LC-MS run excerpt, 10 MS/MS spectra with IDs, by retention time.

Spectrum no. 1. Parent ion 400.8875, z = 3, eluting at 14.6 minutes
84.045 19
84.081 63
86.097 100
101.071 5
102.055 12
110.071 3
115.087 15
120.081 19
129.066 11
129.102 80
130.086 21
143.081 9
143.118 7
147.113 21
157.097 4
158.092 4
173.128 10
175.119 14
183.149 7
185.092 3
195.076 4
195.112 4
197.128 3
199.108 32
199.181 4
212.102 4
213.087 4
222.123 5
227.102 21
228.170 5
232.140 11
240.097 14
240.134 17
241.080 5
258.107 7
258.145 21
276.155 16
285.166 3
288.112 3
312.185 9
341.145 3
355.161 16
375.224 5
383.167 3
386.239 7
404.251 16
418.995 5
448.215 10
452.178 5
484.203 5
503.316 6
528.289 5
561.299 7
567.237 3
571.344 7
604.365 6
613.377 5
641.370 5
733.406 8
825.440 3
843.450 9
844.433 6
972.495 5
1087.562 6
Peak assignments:
- y1 +K, 147.113
- y2 +E, 276.155
- y3 +K, 404.251
- y4 +V, 503.316
- y5 +T, 604.365
- y6 +E, 733.406
- y9 +PEQ, 1087.562
- y1-H2O, 129.102
- y1-NH3, 130.086
- y2-H2O, 258.145
- y3-H2O, 386.239
- y7-H2O, 843.450
- y7-NH3, 844.433
- y8-H2O, 972.495
- a2, 183.149
- int(PEQ), 355.161
- int(PEQE), 484.203
- imm. E-H2O, 84.045
- imm. K-NH3, 84.081
- imm. L/I, 86.097
- imm. Q, 101.071
- imm. E, 102.055
First choice: LPEQETVKEK
ID confidence: high

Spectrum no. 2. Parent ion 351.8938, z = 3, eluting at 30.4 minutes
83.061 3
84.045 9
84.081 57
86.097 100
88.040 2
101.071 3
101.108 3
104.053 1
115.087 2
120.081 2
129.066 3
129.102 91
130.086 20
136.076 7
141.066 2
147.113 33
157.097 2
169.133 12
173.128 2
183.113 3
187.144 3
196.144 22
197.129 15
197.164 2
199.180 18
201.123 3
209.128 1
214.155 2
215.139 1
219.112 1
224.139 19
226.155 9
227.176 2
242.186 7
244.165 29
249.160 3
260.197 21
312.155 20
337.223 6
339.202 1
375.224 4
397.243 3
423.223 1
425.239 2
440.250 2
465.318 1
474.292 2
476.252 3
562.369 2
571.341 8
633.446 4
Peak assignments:
- y1 +K, 147.113
- y2 +I, 260.197
- y3 +D, 375.224
- y4 +V, 474.292
- y5 +P, 571.341
- y1-H2O, 129.102
- y1-NH3, 130.086
- y2-H2O, 242.186
- b2-H2O, 224.139
- b3-H2O, 337.223
- b4-H2O, 465.318
- b5-H2O, 562.369
- a1, 101.071
- a2, 214.155
- int(PVD), 312.155
- int(PVDI), 425.239
- int(KPVD), 440.250
- imm. Q-NH3, 84.045
- imm. K-NH3, 84.081
- imm. L/I, 86.097
- imm. D, 88.040
- imm. K, 101.108
First choice: QLLKPVDIK
ID confidence: high

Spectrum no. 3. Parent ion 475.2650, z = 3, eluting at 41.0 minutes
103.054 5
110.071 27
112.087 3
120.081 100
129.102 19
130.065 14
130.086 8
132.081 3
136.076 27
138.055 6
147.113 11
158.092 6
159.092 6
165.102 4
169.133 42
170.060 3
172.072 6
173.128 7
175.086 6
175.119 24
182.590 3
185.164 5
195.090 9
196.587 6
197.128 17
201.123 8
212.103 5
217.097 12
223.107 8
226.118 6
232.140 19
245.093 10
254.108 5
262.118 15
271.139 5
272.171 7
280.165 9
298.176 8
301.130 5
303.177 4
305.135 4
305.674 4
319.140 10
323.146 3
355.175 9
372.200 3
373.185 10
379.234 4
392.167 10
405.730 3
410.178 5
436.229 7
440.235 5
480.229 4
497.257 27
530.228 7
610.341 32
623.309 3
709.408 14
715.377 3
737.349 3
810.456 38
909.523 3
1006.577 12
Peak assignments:
- y1 +R, 175.119
- y2 +Q, 303.177
- y3 +H, 440.235
- y4 +G, 497.257
- y5 +I, 610.341
- y5++, 305.674
- y6 +V, 709.408
- y7 +T, 810.456
- y7++, 405.730
- y8 +V, 909.523
- y9 +P, 1006.577
- b2 +FN, 262.118
- b3 +G, 319.140
- b7, 715.377
- y1-NH3, 158.092
- y4-NH3, 480.229
- b2-NH3, 245.093
- b3-H2O, 301.130
- int(VP-CO), 169.133
- int(NG), 172.072
- int(VT-CO), 173.128
- int(VP), 197.128
- int(VT), 201.123
- int(NGV), 271.139
- int(PVT-H2O), 280.165
- int(PVT), 298.176
- int(GHQ), 323.146
- int(IGHQ), 436.229
- imm. H, 110.071
- imm. R-NH3, 112.087
- imm. F, 120.081
First choice: FNGVPVTVIGHQR
ID confidence: high

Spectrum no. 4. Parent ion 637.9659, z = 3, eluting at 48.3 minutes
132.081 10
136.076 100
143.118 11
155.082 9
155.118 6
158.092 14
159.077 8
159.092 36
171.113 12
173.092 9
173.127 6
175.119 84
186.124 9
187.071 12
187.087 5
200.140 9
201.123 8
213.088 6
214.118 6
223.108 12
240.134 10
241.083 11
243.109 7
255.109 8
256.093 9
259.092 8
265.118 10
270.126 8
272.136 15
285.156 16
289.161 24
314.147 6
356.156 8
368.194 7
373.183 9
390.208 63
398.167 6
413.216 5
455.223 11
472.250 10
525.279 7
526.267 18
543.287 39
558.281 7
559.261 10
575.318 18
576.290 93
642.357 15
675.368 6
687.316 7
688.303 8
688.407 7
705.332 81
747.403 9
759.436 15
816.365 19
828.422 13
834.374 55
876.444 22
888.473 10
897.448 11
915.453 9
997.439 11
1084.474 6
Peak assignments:
- y1 +R, 175.119
- y2 +N, 289.161
- y3 +T, 390.208
- y4 +W, 576.290
- y5 +E, 705.332
- y6 +E, 834.374
- y7 +Y, 997.439
- y8 +S, 1084.474
- b5, 472.250
- b6 +A, 543.287
- b7 +V, 642.357
- b9 +AD, 828.422
- b10 +S, 915.453
- y1-NH3, 158.092
- y2-NH3, 272.136
- y3-NH3, 373.183
- y4-H2O, 558.281
- y4-NH3, 559.261
- y5-H2O, 687.316
- y5-NH3, 688.303
- y6-H2O, 816.365
- b5-NH3, 455.223
- b6-H2O, 525.279
- b6-NH3, 526.267
- b10-H2O, 897.448
- int(AV-CO), 143.118
- int(TA-H2O), 155.082
- int(AD-CO), 159.077
- int(AV), 171.113
- int(TA), 173.092
- int(AD), 187.071
- int(EE-H2O), 241.083
- int(AGN), 243.109
- int(EE), 259.092
- int(NAV), 285.156
- int(AGNA), 314.147
- imm. Y, 136.076
- imm. W, 159.092
First choice: KTAGNAVADSYEEWTNR
ID confidence: high

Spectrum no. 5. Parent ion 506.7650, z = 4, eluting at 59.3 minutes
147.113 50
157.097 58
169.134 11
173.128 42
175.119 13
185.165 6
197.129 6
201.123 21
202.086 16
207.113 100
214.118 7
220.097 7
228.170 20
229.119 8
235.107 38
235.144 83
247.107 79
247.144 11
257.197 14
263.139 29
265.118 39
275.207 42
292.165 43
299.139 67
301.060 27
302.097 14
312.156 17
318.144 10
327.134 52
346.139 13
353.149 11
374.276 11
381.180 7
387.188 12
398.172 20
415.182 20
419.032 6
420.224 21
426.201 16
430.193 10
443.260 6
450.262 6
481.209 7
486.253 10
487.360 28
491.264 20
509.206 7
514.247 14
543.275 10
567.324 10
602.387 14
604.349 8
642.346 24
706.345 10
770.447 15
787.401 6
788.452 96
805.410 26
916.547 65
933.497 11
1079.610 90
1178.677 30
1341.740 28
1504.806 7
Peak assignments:
- y1 +K, 147.113
- y2 +K, 275.207
- y3 +V, 374.276
- y4 +I, 487.360
- y5 +D, 602.387
- y7 +GE, 788.452
- y8 +K, 916.547
- y9 +Y, 1079.610
- y10 +V, 1178.677
- y11 +Y, 1341.740
- y12 +Y, 1504.806
- b2 +GV, 157.097
- y2-H2O, 257.197
- y7-H2O, 770.447
- y8-NH3++, 450.262
- int(GED), 302.097
- int(YAY), 398.172
- int(GEDI), 415.182
- int(YYV), 426.201
- int(KGED), 430.193
First choice: GVEYAYYVYKGEDIVKK
ID confidence: high

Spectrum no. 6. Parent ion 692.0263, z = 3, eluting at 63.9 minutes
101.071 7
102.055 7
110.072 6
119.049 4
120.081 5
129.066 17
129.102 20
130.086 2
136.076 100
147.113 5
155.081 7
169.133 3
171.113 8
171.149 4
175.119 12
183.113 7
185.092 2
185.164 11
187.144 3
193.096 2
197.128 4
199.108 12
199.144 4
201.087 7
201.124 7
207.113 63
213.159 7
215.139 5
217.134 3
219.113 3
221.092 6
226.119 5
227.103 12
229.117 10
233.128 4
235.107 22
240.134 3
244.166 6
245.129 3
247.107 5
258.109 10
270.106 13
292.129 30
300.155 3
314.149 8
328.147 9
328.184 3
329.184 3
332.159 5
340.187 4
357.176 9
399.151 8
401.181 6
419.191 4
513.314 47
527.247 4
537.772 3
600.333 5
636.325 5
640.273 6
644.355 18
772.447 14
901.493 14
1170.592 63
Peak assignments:
- y1 +R, 175.119
- y5, 513.314
- y6 +M, 644.355
- y7 +K, 772.447
- y8 +E, 901.493
- y11 +PGD, 1170.592
- y12++ +T, 636.325
- b2 +AY, 235.107
- b3 +G, 292.129
- a2, 207.113
- int(GA-CO), 101.071
- int(GA), 129.066
- int(PG), 155.081
- int(TP-CO), 171.113
- int(VV-CO), 171.149
- int(VL-CO), 185.164
- int(LT-CO), 187.144
- int(YG-CO), 193.096
- int(LT-H2O), 197.128
- int(TP), 199.108
- int(VV), 199.144
- int(AE), 201.087
- int(EV-CO), 201.124
- int(VL), 213.159
- int(LT), 215.139
- int(YG), 221.092
- int(PGA), 226.119
- int(EV), 229.117
- int(GAE), 258.109
- int(PGD), 270.106
- int(AEV), 300.155
- int(EVV), 328.184
- int(GAEV), 357.176
- int(PGDE), 399.151
- int(PGDEK), 527.247
- imm. E, 102.055
- imm. Y, 136.076
First choice: AYGAEVVLTPGDEKMPGAIR
ID confidence: fairly high

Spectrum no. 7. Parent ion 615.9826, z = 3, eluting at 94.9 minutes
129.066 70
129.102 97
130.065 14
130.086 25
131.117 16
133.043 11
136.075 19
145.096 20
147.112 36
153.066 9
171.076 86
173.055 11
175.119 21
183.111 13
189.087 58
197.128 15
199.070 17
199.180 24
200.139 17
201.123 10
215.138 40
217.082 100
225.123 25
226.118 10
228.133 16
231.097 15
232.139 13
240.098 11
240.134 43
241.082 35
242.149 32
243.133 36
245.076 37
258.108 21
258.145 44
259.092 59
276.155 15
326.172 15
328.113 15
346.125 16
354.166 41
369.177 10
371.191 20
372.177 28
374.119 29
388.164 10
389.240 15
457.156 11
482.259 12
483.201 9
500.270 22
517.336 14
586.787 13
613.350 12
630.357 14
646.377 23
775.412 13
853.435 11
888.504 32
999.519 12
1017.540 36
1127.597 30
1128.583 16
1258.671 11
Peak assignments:
- y1 +K, 147.112
- y2 +E, 276.155
- y3 +I, 389.240
- y4 +K, 517.336
- y5 +E, 646.377
- y6 +E, 775.412
- y7 +L, 888.504
- y8 +E, 1017.540
- y10 +LQ, 1258.671
- b2 +TD, 217.082
- b3 +E, 346.125
- y1-H2O, 129.102
- y1-NH3, 130.086
- y2-H2O, 258.145
- y8-H2O++, 500.270
- y9-H2O, 1127.597
- y9-NH3, 1128.583
- b2-H2O, 199.070
- b3-H2O, 328.113
- b4-H2O, 457.156
- a2, 189.087
- int(EEI-H2O), 354.166
- int(LQE), 371.191
- int(EEI), 372.177
- int(DEE), 374.119
First choice: TDEEILQELEEKIEK
ID confidence: high

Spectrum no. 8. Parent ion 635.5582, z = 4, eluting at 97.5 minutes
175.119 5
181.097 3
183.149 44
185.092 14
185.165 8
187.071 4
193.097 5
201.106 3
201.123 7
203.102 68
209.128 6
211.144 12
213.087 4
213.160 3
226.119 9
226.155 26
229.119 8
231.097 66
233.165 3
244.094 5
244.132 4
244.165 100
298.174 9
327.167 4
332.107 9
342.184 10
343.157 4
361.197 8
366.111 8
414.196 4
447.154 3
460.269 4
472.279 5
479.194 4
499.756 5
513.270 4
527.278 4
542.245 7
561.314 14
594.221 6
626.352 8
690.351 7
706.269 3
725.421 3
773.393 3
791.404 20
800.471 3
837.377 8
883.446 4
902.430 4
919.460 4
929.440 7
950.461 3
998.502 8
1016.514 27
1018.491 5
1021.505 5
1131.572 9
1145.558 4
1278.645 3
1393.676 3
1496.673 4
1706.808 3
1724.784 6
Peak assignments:
- y2 +PK, 244.165
- y4 +ID, 472.279
- y7 +FCD, 837.377
- y8 +L, 950.461
- y9 +A, 1021.505
- b2 +TE, 231.097
- y2-H2O, 226.155
- b2-H2O, 213.087
- a2, 203.102
- int(PIS), 298.174
- int(SED), 332.107
- int(MPI), 342.184
- int(FCD), 366.111
- int(CDID), 447.154
- int(LFCD), 479.194
- int(PISED), 542.245
First choice: TEMPISEDMKDKLALFCDIDPK
ID confidence: fairly high
Probably mixed in: VLDGAVAVLDAQSGVEPQTETVWR (4+), giving y1 175.119, b2 213.160, y2 361.197, y3 460.269, y4 561.314, b7 626.352, y5 690.351, b8 725.421, y6 791.404, y7 919.460, y8 1016.514, y9 1145.558

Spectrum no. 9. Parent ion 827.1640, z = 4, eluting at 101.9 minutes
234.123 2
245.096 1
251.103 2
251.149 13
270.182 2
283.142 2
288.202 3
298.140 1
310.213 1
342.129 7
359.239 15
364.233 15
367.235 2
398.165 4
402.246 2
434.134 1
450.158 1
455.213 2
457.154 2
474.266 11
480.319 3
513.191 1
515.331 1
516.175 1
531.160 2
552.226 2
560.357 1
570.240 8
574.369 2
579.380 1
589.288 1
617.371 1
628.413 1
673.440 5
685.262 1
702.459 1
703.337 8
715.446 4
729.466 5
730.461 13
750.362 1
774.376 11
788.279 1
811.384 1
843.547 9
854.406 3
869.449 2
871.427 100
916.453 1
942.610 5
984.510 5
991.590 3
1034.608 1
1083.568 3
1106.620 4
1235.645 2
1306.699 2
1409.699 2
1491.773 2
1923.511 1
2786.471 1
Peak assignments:
- y2 +IR, 288.202
- y3 +A, 359.239
- y4 +D, 474.266
- y5 +D, 589.288
- y6 +N, 703.337
- y7 +A, 774.376
- y8 +P, 871.427
- y9 +I, 984.510
- y10 +V, 1083.568
- b2 +LH, 251.149
- b3 +I, 364.233
- b5 +PI, 574.369
- b6 +V, 673.440
- b7 +G, 730.461
- b8 +I, 843.547
- b9 +V, 942.610
- b17++, 916.453
- y8-NH3, 854.406
- int(IVG), 270.182
- int(PAN), 283.142
- int(PIV), 310.213
- int(PDE), 342.129
- int(PIVG), 367.235
- int(PAND), 398.165
- int(DTNC), 434.134
- int(PDEI), 455.213
- int(DPDE), 457.154
- int(PIVGI), 480.319
- int(PANDD), 513.191
- int(PDEID), 570.240
First choice: LHIPIVGIVDTNCDPDEIDYVIPANDDAIR
ID confidence: high

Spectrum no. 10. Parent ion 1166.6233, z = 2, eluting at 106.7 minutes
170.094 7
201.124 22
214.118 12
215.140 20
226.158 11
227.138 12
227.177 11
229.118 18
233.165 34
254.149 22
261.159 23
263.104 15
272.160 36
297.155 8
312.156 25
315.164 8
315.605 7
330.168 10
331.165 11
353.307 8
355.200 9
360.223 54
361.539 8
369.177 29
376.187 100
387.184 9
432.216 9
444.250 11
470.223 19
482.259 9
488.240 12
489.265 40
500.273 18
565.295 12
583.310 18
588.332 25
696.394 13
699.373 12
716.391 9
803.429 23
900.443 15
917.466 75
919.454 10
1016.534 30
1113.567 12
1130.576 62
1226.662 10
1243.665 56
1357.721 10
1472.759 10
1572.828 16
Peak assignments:
- y4, 360.223
- y6 +VE, 588.332
- y7 +Q, 716.391
- y8 +S, 803.429
- y9 +N, 917.466
- y10 +V, 1016.534
- y11 +N, 1130.576
- y12 +L, 1243.665
- y15 +TDI, 1572.828
- b2 +LF, 261.159
- b3 +D, 376.187
- b4 +I, 489.265
- y7-NH3, 699.373
- y9-NH3, 900.443
- a2, 233.165
- int(DI-CO), 201.124
- int(NV), 214.118
- int(IT), 215.140
- int(IL), 227.177
- int(DI), 229.118
- int(ITG-H2O), 254.149
- int(FD), 263.104
- int(ITG), 272.160
- int(SQV-H2O), 297.155
- int(DIT-H2O), 312.156
- int(SQV), 315.164
- int(DIT), 330.168
- int(DITG), 387.184
First choice: LFDITGLTDILNVNSQVEGGVK
ID confidence: high

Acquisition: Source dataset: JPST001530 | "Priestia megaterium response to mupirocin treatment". Source organism: Priestia megaterium NBRC 15308 = ATCC 14581. Sample details: strain: NBRC 15308 (ATCC 14581). Proteins were proteolysed with trypsin. Tandem mass spectra were obtained on Q Exactive.